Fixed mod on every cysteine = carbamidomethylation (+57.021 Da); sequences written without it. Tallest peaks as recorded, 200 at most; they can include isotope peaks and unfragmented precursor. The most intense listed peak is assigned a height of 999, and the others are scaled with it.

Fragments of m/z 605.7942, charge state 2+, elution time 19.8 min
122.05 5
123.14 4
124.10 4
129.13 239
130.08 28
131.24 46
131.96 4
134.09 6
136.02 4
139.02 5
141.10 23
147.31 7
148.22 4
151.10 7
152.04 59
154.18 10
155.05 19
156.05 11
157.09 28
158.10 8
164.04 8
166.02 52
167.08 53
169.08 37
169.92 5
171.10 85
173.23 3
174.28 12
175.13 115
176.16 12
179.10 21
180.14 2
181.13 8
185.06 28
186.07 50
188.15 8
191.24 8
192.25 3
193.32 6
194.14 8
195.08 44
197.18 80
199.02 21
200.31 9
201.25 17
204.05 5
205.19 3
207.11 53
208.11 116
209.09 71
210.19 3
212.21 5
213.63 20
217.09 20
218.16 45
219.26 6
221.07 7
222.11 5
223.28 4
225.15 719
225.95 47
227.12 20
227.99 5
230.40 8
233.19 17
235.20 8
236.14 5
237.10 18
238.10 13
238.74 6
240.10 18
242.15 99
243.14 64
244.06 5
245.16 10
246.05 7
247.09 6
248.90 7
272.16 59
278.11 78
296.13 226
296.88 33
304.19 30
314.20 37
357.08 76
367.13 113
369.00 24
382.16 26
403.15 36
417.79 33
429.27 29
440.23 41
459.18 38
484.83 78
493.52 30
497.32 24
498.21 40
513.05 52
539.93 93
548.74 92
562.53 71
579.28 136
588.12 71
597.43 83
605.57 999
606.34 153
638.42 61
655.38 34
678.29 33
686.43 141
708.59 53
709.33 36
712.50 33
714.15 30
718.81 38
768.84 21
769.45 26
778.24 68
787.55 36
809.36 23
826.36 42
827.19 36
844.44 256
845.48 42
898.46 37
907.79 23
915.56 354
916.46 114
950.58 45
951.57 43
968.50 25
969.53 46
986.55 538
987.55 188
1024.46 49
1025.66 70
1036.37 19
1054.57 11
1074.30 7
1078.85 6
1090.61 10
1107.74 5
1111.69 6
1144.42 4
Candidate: SHAAGTGPEVER
Confidence: very strong, 99%
Modified residues: none
Elemental formula: C49H79N17O19
Theoretical neutral mass: 1209.5738 Da
Precursor error: +0.0 ppm
Matched intensity: 43%
Bonds covered: 7 of 11
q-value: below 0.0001
Order taken from the database: G5-T6, G7-V10
Matched peaks: 225.15 is b2, 986.55 is y10, 915.56 is y9, 844.44 is y8, 296.13 is b3, 987.55 is y10 isotope, 686.43 is y6, 208.11 is b2-NH3, 175.13 is y1, 916.46 is y9 isotope, 367.13 is b4, 197.18 is a2, 278.11 is b3-H2O, 484.83 is y10-H2O 2+, 562.53 is y11 2+, 207.11 is b2-H2O, 969.53 is y10-NH3, 826.36 is y8-H2O, 845.48 is y8 isotope, 898.46 is y9-NH3, 304.19 is y2, 769.45 is y7-H2O, 968.50 is y10-H2O, 497.32 is a6

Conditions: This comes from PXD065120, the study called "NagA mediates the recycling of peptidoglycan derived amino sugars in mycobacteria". Derived from Mycolicibacterium smegmatis. Sample conditions: material: whole cells; medium: Middlebrook 7H9; time: mid-exponential phase (OD600 0.8); genotype: wild type. Proteins were cut into peptides with trypsin. Analysis was carried out on Orbitrap Fusion. MS2 resolution: low (0.5 m/z tolerance).